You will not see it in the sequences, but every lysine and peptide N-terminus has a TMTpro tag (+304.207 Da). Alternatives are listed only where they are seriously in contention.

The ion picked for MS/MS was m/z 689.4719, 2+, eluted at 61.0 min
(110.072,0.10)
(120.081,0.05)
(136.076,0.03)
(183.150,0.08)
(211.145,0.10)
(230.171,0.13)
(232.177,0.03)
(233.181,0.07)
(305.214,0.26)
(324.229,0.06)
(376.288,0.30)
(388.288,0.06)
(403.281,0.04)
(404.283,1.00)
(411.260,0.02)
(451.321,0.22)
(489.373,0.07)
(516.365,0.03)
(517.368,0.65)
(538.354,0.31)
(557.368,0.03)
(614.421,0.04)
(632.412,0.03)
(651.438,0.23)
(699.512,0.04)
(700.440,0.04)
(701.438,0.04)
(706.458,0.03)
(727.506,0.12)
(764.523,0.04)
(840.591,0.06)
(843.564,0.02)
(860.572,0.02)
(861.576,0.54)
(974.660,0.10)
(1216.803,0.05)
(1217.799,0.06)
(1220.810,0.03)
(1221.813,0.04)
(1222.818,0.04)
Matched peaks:
- y1, 451.321
- y2, 538.354
- y3, 651.438
- y4, 764.523
- y5, 861.576
- y6, 974.660
- b1, 404.283
- b2, 517.368
- b3, 614.421
- b4, 727.506
- b5, 840.591
- y5-H2O, 843.564
- a1, 376.288
- a2, 489.373
- a4, 699.512
- internal IP-CO, 183.150
- internal IP, 211.145
- internal IPI, 324.229
- internal PIIS, 411.260
- cleaved tag, 305.214
Possible sequences:
1) VIPIISK | highly likely, 85%
2) VIPLLSK | less likely, 15%
Modifications: only the fixed ones
Molecular formula: C53[13C]14H118N10[15N]4O15
Monoisotopic mass: 1376.9252 Da
Precursor error: +2.9 ppm
Matched intensity: 82%
Neutral mass: 1376.929 Da

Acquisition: Biological source: Mus musculus. Recorded for this sample: run type: fraction series; material: liver; fraction: 15. Enzyme: trypsin. The measurements used Orbitrap Exploris 480 as the mass spectrometer and HCD for fragmentation.